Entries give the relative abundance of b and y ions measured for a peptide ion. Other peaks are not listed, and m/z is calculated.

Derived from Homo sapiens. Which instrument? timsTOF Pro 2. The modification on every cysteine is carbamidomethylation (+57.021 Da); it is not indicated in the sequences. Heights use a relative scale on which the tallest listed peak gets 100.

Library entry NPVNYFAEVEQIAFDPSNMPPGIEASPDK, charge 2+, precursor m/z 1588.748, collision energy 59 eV
359.193|91 <y3> / 646.304|62 <y6> / 735.346|12 <b6> / 913.463|100 <y9>
1010.515|99 <y10> / 1141.556|63 <y11> / 1404.679|68 <b12>

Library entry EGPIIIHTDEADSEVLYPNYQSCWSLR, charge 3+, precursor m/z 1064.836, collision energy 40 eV
375.235|40 <y3> / 397.208|41 <b4> / 510.292|17 <b5> / 561.314|8 <y4>
623.376|18 <b6> / 646.312|39 <b12 2+> / 655.801|59 <y10 2+> / 689.828|35 <b13 2+>
721.345|29 <y5> / 737.333|35 <y11 2+> / 754.349|39 <b14 2+> / 793.875|41 <y12 2+>
803.883|34 <b15 2+> / 808.377|33 <y6> / 843.409|22 <y13 2+> / 860.425|96 <b16 2+>
907.930|29 <y14 2+> / 936.436|7 <y7> / 941.957|100 <b17 2+> / 951.446|23 <y15 2+>
990.483|25 <b18 2+> / 1047.505|31 <b19 2+> / 1099.499|20 <y8> / 1105.552|41 <b10>
1129.037|42 <b20 2+> / 1166.513|39 <y19 2+> / 1176.589|23 <b11> / 1193.066|20 <b21 2+>
1213.542|30 <y9> / 1291.616|34 <b12> / 1310.595|56 <y10> / 1316.597|7 <b23 2+>
1378.649|30 <b13> / 1409.637|29 <b24 2+> / 1453.153|14 <b25 2+> / 1473.658|18 <y11>
1507.691|14 <b14> / 1509.695|27 <b26 2+> / 1586.742|10 <y12>

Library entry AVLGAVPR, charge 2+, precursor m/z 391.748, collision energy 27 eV
272.172|100 <y2> / 341.218|31 <b4> / 412.255|35 <b5> / 442.277|64 <y4>
499.299|51 <y5> / 612.383|40 <y6>

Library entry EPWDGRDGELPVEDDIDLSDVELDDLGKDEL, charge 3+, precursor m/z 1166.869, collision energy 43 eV
561.288|59 <y5> / 578.257|83 <b10 2+> / 789.399|63 <y7> / 912.408|100 <b16 2+>
913.380|68 <b8> / 952.455|57 <y17 2+> / 1017.510|7 <y9> / 1074.489|61 <y19 2+>
1146.552|38 <y10> / 1155.506|65 <b10> / 1177.027|7 <b21 2+> / 1229.092|45 <y22 2+>
1245.621|35 <y11> / 1351.628|8 <b12> / 1360.648|20 <y12> / 1480.670|52 <b13>

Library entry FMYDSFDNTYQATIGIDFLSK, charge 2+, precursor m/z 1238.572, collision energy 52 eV
442.180|41 <b3> / 494.297|61 <y4> / 557.206|47 <b4> / 609.324|41 <y5>
644.238|48 <b5> / 722.408|32 <y6> / 779.430|100 <y7> / 791.307|30 <b6>
892.514|32 <y8> / 906.334|30 <b7> / 993.562|92 <y9> / 1020.377|52 <b8>
1064.599|35 <y10> / 1121.424|36 <b9> / 1192.657|43 <y11> / 1456.768|44 <y13>

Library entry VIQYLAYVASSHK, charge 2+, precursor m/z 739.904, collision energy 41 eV
213.160|25 <b2> / 284.172|37 <y2> / 341.218|100 <b3> / 371.204|19 <y3>
458.236|42 <y4> / 504.282|61 <b4> / 529.273|19 <y5> / 617.366|73 <b5>
628.341|46 <y6> / 688.403|15 <b6> / 791.405|45 <y7> / 851.466|18 <b7>
862.442|98 <y8> / 975.526|57 <y9> / 1021.572|15 <b9> / 1138.589|32 <y10>
1266.648|23 <y11>

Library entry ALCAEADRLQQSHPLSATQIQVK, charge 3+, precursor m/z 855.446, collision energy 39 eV
345.159|27 <b3> / 487.324|24 <y4> / 542.822|30 <y10 2+> / 545.239|25 <b5>
611.351|30 <y11 2+> / 616.276|23 <b6> / 654.867|34 <y12 2+> / 716.430|27 <y6>
718.896|37 <y13 2+> / 731.303|31 <b7> / 740.852|53 <b13 2+> / 787.467|25 <y7>
789.378|37 <b14 2+> / 839.468|37 <y15 2+> / 845.920|37 <b15 2+> / 874.499|22 <y8>
887.404|4 <b8> / 889.436|28 <b16 2+> / 917.518|54 <y16 2+> / 924.955|39 <b17 2+>
975.032|26 <y17 2+> / 975.479|31 <b18 2+> / 987.583|31 <y9> / 1000.488|25 <b9>
1039.508|38 <b19 2+> / 1075.072|19 <y19 2+> / 1084.636|100 <y10> / 1096.050|70 <b20 2+>
1110.590|39 <y20 2+> / 1128.547|31 <b10> / 1160.079|22 <b21 2+> / 1190.605|17 <y21 2+>
1209.613|4 <b22 2+> / 1256.605|8 <b11> / 1308.727|8 <y12> / 1343.637|25 <b12>
1480.696|20 <b13>

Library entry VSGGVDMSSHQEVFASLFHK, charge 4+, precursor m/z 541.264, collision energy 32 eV
431.240|52 <y3> / 515.246|49 <b6> / 544.324|42 <y4> / 607.759|100 <b12 2+>
631.356|80 <y5> / 657.293|52 <b13 2+> / 671.849|69 <y11 2+> / 702.393|84 <y6>
758.881|55 <y13 2+> / 824.401|47 <y14 2+> / 849.462|52 <y7> / 881.914|55 <y15 2+>
931.449|51 <y16 2+> / 948.530|53 <y8> / 959.959|54 <y17 2+> / 988.470|59 <y18 2+>
1077.573|53 <y9> / 1205.631|45 <y10> / 1214.511|69 <b12>

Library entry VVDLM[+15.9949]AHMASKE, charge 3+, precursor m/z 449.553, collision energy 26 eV
276.155|36 <y2> / 314.171|29 <b3> / 351.666|38 <y6 2+> / 363.187|36 <y3>
460.702|53 <y8 2+> / 517.244|34 <y9 2+> / 565.265|33 <y5> / 574.757|100 <y10 2+>
624.292|48 <y11 2+> / 645.328|21 <b6> / 702.324|34 <y6> / 773.361|23 <y7>
920.396|28 <y8> / 1033.480|24 <y9> / 1148.507|17 <y10>